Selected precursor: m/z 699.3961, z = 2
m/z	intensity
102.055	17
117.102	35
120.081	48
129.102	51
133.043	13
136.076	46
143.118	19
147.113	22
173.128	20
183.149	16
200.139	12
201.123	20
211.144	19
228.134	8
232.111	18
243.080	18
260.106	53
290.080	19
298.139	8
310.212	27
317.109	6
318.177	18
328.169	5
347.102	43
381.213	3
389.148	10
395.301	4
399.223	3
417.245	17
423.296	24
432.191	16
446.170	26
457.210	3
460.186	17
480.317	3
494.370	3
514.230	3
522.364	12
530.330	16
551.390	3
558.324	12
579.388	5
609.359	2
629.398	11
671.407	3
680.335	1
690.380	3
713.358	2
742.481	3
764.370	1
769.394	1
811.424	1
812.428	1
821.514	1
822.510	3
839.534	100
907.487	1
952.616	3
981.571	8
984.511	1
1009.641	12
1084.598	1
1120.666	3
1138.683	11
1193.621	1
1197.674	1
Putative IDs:
  VCENIPIVLVGNK: 0.99
Elemental formula: C62H108N16O18S; Theoretical neutral mass: 1396.7748 Da; Matched intensity: 45%; Bonds covered: 8 of 12; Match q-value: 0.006; Precursor neutral mass: 1396.778 Da
Ion assignments: {"102.055": "imm E", "129.102": "y1-H2O", "147.113": "y1", "310.212": "PIV internal", "318.177": "y3", "347.102": "CEN internal", "417.245": "y4", "423.296": "IPIV internal", "446.170": "b4", "460.186": "CENI internal", "522.364": "PIVLV internal", "530.330": "y5", "579.388": "PIVLVG internal", "629.398": "y6", "742.481": "y7", "769.394": "b7", "822.510": "y8-NH3", "839.534": "y8", "952.616": "y9"}

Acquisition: Peptides were produced with trypsin as the protease. Acquired on Q Exactive HF.